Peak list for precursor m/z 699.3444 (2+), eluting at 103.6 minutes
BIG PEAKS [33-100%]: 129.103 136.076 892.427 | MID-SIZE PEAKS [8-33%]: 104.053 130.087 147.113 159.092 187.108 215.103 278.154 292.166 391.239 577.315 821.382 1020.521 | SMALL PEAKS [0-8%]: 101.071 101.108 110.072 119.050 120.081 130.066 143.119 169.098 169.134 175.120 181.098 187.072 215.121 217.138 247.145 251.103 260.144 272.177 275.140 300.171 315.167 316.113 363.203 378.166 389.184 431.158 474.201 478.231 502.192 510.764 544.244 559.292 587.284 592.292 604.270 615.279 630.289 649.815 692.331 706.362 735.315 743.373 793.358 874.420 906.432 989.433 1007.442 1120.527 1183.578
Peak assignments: 101.108 Imm-K; 104.053 Imm-M; 129.103 y(1)-H2O; 130.087 y(1)-NH3; 136.076 Imm-Y; 147.113 y(1); 159.092 Imm-W; 187.072 int AD; 187.108 a(2); 215.103 b(2); 260.144 y(2)-H2O; 272.177 int WL-CO; 278.154 y(2); 292.166 int YK; 300.171 int WL; 315.167 int KAD; 316.113 int ADE; 363.203 int YKA; 378.166 b(3); 391.239 y(3); 431.158 int DEW; 478.231 int DYKA; 502.192 int ADEW; 510.764 y(8)++; 544.244 int DEWL; 559.292 b(5)-H2O; 577.315 y(4); 592.292 y(9)++; 649.815 y(10)++; 692.331 b(6); 706.362 y(5); 874.420 y(7)-H2O; 892.427 y(7); 989.433 b(8)-H2O; 1007.442 b(8); 1020.521 y(8); 1120.527 b(9); 1183.578 y(9)
Peptide call: VDYKADEWLMK (prob. 70%); VDYKAN[+0.9840]EWLMK (prob. 20%)
The fragments do not clearly separate these candidates.

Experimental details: Organism of origin: Homo sapiens. Protein digestion was performed with trypsin. Acquired with HCD fragmentation.